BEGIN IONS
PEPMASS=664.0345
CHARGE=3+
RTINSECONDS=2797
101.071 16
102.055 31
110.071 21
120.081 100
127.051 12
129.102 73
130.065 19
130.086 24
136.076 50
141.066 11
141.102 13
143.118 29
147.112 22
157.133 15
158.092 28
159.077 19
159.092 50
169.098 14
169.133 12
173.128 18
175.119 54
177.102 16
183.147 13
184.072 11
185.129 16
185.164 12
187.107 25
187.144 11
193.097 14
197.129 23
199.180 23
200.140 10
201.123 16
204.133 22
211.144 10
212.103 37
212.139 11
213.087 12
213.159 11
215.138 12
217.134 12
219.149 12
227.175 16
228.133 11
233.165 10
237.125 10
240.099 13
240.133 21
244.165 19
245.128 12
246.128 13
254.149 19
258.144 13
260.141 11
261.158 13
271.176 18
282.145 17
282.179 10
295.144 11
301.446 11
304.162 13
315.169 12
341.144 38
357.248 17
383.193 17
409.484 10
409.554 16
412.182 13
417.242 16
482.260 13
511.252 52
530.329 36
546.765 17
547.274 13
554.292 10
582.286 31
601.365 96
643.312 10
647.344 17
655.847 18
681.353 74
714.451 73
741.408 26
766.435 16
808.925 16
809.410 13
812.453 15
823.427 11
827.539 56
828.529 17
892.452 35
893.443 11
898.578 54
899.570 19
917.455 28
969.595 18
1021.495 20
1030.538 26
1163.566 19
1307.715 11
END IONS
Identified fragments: y1 = 175.119, y2 = 304.162, y3 = 417.242, y4 = 530.329, y5 = 601.365, y6 = 714.451, y7 = 827.539, y8 = 898.578, b2 = 197.129, b4 = 383.193, b5 = 482.260, b8 = 681.353, b10 = 892.452, b11 = 1021.495, b13 = 1163.566, y1-NH3 = 158.092, a2 = 169.133, int GVA = 228.133, int PNE = 341.144, int APNE = 412.182, int PEGVAG = 511.252, imm. E = 102.055
Interpretation: VPEGVAGAPNEAALLALLER, 99%
Mods: none
Share of listed intensity explained: 35%
Bond coverage: 14 of 19
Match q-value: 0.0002

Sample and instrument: Organism(s): Equus caballus. Conditions of this sample: material: embryo (conceptus). Proteolysis: trypsin. Precursors were fragmented using HCD; instrument: Q Exactive HF.